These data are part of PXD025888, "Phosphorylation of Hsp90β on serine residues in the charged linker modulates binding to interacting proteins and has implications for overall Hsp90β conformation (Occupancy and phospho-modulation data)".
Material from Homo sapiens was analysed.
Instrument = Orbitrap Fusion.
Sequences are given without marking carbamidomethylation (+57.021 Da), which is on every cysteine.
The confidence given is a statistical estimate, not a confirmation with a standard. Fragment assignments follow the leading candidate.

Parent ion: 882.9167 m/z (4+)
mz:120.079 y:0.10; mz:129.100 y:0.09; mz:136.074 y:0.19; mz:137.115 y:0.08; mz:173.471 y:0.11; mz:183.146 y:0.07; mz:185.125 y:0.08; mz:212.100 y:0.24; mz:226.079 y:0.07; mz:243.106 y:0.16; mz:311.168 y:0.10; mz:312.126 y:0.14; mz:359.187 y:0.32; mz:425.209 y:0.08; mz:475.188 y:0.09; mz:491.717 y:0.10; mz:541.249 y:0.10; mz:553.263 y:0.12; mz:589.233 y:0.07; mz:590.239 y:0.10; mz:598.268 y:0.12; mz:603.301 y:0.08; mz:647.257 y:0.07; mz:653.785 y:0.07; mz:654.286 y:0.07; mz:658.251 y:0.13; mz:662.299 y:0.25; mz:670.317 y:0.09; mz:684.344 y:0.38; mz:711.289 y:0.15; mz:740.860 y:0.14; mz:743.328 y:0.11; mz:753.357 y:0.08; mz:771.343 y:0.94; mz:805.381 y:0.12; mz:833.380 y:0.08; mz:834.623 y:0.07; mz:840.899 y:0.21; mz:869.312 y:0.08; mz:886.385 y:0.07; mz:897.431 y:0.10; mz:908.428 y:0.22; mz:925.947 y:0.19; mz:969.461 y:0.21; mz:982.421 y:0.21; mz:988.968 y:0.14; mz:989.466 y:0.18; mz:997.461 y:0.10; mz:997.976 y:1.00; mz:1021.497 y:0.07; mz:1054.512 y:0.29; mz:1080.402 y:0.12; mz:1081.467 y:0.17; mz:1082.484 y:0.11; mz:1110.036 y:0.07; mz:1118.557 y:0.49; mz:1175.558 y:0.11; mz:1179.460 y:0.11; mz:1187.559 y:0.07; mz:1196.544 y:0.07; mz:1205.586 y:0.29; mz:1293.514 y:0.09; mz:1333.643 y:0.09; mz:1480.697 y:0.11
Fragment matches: y19^2 997.976, b8-H3PO4 771.343, y10 1118.557, y6 684.344, y3 359.187, y20^2 1054.512, y11 1205.586, b13-H3PO4^2 662.299, internal PN 212.100, y8 908.428, y15^2 840.899, b10-H3PO4 982.421, y18^2 969.461, y17^2 925.947, Imm-Y 136.074, y19-NH3^2 989.466, b11-H3PO4 1081.467, internal NQ 243.106, b13^2 711.289, y13^2 740.860, b3 312.126, y19-H2O^2 988.968, b7-H3PO4 658.251, y14^2 805.381, internal PNVNQ 553.263, b12-H3PO4^2 598.268, b10 1080.402, b11 1179.460, b11-H3PO4 isotope 1082.484, y13 1480.697, y22^2 1175.558, Imm-F 120.079, y16^2 897.431, b10-H3PO4^2 491.717, b11^2 590.239, internal PNV 311.168, b11-H3PO4^2 541.249, b4 475.188, b12 1293.514, y12 1333.643, y1 185.125, internal PNVN 425.209, y7-H2O 753.357, b8 869.312, y11^2 603.301, y11-H2O 1187.559, b12^2 647.257, y9 1021.497, b6 589.233, y21-NH3^2 1110.036
Best hit: SSHYGGS[+79.9663]LPNVNQIGSGLAEFQSPLHSPLDSSR[+10.0083] [firm, 98%]
Theoretical neutral mass: 3527.6346 Da
Precursor error: +0.9 ppm
Intensity explained: 89%
Protein match: CREB-regulated transcription coactivator 2 (CRTC2, Q53ET0)
Neutral mass: 3527.638 Da